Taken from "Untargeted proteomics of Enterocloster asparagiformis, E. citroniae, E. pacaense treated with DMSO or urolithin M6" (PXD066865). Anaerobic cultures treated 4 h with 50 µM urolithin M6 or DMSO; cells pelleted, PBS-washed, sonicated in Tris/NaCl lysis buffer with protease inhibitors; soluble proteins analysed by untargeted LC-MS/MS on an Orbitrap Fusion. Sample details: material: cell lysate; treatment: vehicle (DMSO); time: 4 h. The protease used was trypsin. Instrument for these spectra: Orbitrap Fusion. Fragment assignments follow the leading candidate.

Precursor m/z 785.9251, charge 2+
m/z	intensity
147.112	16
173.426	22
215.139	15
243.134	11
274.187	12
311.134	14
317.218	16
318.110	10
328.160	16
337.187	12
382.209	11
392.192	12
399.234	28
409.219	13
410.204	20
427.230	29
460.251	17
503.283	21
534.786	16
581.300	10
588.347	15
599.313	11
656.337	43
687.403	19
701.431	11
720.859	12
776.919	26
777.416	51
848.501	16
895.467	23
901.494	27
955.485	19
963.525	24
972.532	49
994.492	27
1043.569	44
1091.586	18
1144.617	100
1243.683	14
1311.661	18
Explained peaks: 147.112 -> y1; 311.134 -> b3-NH3; 317.218 -> y3; 328.160 -> b3; 399.234 -> a4; 409.219 -> b4-H2O; 410.204 -> b4-NH3; 427.230 -> b4; 503.283 -> y5; 534.786 -> b11++; 581.300 -> b6-H2O; 599.313 -> b6; 687.403 -> y7; 776.919 -> p-H2O++; 777.416 -> p-NH3++; 901.494 -> y9; 955.485 -> b10; 972.532 -> y10; 1043.569 -> y11; 1144.617 -> y12; 1243.683 -> y13
Suggested sequence: (fo)-KGNVTAADVAIADAVK
Reliability: 60%
Runners-up: K(fo)GNVTAADVAIADAVK 30%
These differ only in where the modification sits.
Protein: Glucan-binding YG repeat protein (ABID13_002364, A0ABV2FXG7) | Species: Enterocloster citroniae | Observed mass: 1569.836 Da